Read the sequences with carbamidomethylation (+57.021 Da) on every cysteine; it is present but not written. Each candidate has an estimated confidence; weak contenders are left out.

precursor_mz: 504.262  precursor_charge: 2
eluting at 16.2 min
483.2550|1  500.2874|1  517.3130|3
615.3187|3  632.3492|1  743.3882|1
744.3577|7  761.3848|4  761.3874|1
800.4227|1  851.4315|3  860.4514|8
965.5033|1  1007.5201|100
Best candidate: FVEDVSRR
Estimated probability: 0.99
Modifications: none
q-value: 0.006
Source protein: Collagen alpha-2(VI) chain (Col6a2, Q02788)
Precursor neutral mass: 1006.509 Da
Residues the ladder does not order: V5-R8
Identified fragments: 1007.52 parent, 860.45 y7, 744.36 y6-NH3, 615.32 y5-NH3, 517.31 y4, 632.35 y5, 500.29 y4-NH3, 743.39 y6-H2O, 761.39 y6

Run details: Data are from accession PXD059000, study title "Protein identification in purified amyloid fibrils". Taxonomy: Mus musculus. Sample details: health: AL amyloidosis; material: heart; extract: purified amyloid fibrils. Proteolysis: trypsin. Instrument for these spectra: timsTOF Pro 2.